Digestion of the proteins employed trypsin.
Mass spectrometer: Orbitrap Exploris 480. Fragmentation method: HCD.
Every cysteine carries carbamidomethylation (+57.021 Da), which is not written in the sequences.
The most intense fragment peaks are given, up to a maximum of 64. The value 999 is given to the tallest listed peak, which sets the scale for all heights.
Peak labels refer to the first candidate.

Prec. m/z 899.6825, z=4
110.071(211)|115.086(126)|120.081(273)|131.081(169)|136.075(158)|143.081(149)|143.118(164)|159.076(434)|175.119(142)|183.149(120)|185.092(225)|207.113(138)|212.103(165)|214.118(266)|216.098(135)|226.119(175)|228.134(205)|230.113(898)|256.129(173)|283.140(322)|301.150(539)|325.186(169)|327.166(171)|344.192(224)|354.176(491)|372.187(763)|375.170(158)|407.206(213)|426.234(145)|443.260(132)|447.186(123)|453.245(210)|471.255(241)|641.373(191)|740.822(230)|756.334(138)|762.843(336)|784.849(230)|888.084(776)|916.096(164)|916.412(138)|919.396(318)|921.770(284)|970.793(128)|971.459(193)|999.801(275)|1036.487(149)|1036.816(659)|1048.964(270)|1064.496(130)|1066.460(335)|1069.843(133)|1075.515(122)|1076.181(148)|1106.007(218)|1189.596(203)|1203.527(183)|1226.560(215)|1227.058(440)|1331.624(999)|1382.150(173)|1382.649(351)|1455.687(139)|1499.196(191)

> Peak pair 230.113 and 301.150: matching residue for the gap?
A difference of 71.037 is observed; it matches alanine (A), residue mass 71.037.

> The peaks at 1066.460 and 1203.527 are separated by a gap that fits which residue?
Difference 137.067, in line with histidine (H) (residue mass 137.059).

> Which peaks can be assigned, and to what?
110.071 -> H immonium, 115.086 -> internal-AA-28, 120.081 -> F immonium, 131.081 -> a2, 136.075 -> Y immonium, 143.081 -> internal-AA, 159.076 -> b2, 175.119 -> y1, 212.103 -> b3-18, 214.118 -> internal-AAA, 216.098 -> internal-QS, 228.134 -> internal-VQ, 230.113 -> b3, 283.140 -> b4-18, 301.150 -> b4, 325.186 -> internal-PIN, 344.192 -> a5, 354.176 -> b5-18, 372.187 -> b5, 407.206 -> y3, 426.234 -> internal-TPIN, 443.260 -> a6, 453.245 -> b6-18, 471.255 -> b6, 756.334 -> y6, 888.084 -> y21^3, 916.412 -> y14^2, 919.396 -> y7, 921.770 -> y22^3, 970.793 -> y23^3, 999.801 -> y24^3, 1048.964 -> y16^2, 1066.460 -> y8, 1075.515 -> y26^3, 1203.527 -> y9, 1226.560 -> y19^2, 1227.058 -> y19^2 M+1, 1331.624 -> y21^2, 1382.150 -> y22^2, 1382.649 -> y22^2 M+1, 1455.687 -> y23^2, 1499.196 -> y24^2

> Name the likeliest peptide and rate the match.
SAAAAVQSFTPINQIHQHLCAFHFYAYDMTR
Est. probability: 0.99
Runners-up: none in contention